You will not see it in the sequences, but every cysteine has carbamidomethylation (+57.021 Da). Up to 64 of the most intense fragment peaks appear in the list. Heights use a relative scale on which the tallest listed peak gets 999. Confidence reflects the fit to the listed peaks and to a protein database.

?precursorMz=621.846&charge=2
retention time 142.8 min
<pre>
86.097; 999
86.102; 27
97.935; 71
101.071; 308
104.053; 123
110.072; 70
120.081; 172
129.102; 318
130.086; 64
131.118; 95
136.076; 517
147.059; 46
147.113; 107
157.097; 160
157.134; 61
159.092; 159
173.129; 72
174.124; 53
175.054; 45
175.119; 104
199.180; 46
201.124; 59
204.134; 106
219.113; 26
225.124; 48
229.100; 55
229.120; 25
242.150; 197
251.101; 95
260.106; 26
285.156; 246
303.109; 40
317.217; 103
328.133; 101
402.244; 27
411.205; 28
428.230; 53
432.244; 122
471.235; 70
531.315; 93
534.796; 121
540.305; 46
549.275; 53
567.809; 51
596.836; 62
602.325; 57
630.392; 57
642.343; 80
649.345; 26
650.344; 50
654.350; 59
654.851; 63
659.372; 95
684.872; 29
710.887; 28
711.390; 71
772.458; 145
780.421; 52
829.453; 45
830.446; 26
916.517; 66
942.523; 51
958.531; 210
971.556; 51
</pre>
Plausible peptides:
1) (+43.01)-LQWLQVDLGK, probability 90%
Molecular formula: C57H91N15O16; Theoretical neutral mass: 1241.6768 Da; Matched intensity: 57%; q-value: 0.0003; Stretches of unproven order: none
Identified fragments:
mz,ion
147.11,y(1)
204.13,y(2)
317.22,y(3)
432.24,y(4)
531.32,y(5)
659.37,y(6)
772.46,y(7)
958.53,y(8)
157.10,b(1)
285.16,b(2)
471.24,b(3)
130.09,y(1)-NH3
642.34,y(6)-NH3
534.80,y(9)-H2O^2
129.10,a(1)
201.12,int DL-CO
229.12,int DL
242.15,int LQ
428.23,int QWL
86.10,imm. L/I
101.07,imm. Q
159.09,imm. W

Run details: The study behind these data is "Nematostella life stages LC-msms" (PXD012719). The sample originates from Nematostella vectensis. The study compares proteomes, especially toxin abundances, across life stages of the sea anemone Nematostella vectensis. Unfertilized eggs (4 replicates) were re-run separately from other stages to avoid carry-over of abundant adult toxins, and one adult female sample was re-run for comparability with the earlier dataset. The protease used was trypsin. Run on Q Exactive, fragmented with HCD.